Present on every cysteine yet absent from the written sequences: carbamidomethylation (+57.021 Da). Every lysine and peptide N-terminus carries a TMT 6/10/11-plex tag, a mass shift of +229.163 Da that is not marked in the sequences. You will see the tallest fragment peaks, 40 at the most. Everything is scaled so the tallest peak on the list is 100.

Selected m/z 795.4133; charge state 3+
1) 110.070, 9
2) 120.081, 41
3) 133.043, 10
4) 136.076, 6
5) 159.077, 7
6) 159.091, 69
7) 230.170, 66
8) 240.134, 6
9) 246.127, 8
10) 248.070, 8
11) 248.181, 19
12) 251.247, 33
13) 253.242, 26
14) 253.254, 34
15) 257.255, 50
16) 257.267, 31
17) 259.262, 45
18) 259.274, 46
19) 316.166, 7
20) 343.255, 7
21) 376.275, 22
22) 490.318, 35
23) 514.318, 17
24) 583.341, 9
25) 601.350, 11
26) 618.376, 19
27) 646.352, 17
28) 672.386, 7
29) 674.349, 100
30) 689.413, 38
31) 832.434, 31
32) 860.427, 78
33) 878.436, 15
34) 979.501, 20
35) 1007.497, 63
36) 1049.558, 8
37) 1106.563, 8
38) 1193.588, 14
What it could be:
- IGNCWFVSAASCLAQNK (very high)
Mods: only the fixed ones
Formula: C99[13C]8H168N26[15N]2O29S2
Mass error: -0.1 ppm
Intensity explained: 67%
Protein: Calpain-5 (MGAL_10B035565, A0A8B6C5I5)
Species: Mytilus galloprovincialis
Measured neutral mass: 2383.218 Da
Residues whose order the peaks leave open: G2-N3, S11-L13
Marked peaks: y1 +K 376.275; y2 +N 490.318; y3 +Q 618.376; y4 +A 689.413; y7 +SCL 1049.558; b1 +I 343.255; b3 +GN 514.318; b4 +C 674.349; b5 +W 860.427; b6 +F 1007.497; b7 +V 1106.563; b8 +S 1193.588; y3-NH3 601.350; y4-NH3 672.386; a4 646.352; a5 832.434; a6 979.501; internal SA 159.077; internal SC 248.070; imm(F) 120.081; imm(C(cam)) 133.043; imm(W) 159.091; tag ion 230.170

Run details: The biological material was derived from Mytilus galloprovincialis. Experimental condition: material: oocytes; multiplexed conditions: seawater control, DMSO 1.5 M, ethylene glycol 1.5 M, each cryoprotectant with flash freezing or monitored slow freezing; fraction: 8. The proteins were cleaved with trypsin. Acquisition instrument: LTQ Orbitrap Elite.